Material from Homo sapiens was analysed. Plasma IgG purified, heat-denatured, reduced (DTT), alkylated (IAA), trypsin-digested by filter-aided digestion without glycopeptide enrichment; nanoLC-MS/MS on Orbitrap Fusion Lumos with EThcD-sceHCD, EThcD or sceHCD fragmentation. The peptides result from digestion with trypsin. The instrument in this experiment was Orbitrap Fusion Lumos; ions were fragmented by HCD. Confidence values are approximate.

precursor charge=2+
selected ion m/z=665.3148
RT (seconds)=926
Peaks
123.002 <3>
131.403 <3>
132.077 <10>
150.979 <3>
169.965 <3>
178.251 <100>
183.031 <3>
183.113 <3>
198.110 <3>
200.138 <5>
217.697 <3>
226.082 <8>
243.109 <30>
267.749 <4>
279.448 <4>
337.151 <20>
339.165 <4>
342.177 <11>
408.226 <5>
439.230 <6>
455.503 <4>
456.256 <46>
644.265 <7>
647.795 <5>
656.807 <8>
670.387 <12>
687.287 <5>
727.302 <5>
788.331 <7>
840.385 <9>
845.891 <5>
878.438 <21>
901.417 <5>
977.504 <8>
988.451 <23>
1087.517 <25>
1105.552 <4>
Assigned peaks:
788.33 → y7+
988.45 → y9+
1087.52 → y10+
243.11 → b3+
342.18 → b4+
226.08 → b3-NH3+
Candidate: GNAVVTVSGHTC[Carbamidomethyl]Q
ID confidence: 0.25
Competing matches: GNVAVTVSGHTC[Carbamidomethyl]Q (confidence 0.05)
The order of two neighbouring residues is in doubt.